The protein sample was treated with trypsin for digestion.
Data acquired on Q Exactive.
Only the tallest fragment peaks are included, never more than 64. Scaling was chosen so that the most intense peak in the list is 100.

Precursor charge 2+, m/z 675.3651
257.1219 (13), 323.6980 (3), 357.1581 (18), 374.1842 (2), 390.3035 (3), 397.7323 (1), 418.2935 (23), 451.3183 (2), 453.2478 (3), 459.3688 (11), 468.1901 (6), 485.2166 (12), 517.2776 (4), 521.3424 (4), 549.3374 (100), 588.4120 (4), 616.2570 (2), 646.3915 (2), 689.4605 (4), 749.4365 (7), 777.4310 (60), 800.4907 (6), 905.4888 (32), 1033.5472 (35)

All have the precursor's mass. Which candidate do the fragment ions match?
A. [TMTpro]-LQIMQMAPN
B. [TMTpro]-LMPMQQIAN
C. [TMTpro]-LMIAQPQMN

Candidate B: [TMTpro]-LMPMQQIAN.

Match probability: 99%
Labelled peaks:
b1	418.29
b2	549.34
b3	646.39
b4	777.43
b5	905.49
b6	1033.55
a1	390.30
a2	521.34
a4	749.44
int(QQ)	257.12
int(PMQ)	357.16
int(PMQQ)	485.22